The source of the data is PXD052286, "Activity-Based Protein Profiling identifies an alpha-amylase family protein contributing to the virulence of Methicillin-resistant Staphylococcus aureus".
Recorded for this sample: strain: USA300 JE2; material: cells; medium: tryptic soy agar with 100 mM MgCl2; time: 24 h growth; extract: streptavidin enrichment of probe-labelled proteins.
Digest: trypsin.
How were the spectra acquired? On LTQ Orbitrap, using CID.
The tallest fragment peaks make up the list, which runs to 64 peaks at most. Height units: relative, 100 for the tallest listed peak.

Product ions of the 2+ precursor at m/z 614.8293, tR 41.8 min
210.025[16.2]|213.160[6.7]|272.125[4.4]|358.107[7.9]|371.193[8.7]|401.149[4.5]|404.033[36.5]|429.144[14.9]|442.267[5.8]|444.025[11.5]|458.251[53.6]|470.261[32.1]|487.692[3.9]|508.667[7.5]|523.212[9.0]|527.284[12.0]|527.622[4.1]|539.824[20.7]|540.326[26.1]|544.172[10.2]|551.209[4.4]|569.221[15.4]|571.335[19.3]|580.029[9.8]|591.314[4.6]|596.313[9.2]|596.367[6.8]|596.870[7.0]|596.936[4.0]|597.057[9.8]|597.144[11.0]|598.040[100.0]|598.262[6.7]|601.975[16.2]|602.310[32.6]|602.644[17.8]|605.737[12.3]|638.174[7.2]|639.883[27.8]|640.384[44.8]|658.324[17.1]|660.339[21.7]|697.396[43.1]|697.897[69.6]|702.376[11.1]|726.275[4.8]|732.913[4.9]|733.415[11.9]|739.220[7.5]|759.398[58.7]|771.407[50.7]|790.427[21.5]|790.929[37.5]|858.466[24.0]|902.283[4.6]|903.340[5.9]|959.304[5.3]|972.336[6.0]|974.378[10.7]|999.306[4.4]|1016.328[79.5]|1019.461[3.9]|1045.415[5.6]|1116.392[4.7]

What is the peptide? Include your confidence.
GDVVVGMLPWR
Probability: 99%

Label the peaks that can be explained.
  272.125 b3
  371.193 b4
  442.267 a5
  458.251 y3
  470.261 b5
  527.284 b6
  571.335 y4
  658.324 b7
  702.376 y5
  759.398 y6
  771.407 b8
  858.466 y7

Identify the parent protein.
Quinone oxidoreductase (curA, A0A8G2M9N6), residues 89 to 99 (not unique: other genes encoding it, 8).

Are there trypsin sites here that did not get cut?
No missed cleavages.

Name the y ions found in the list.
y3, y4, y5, y6 and y7.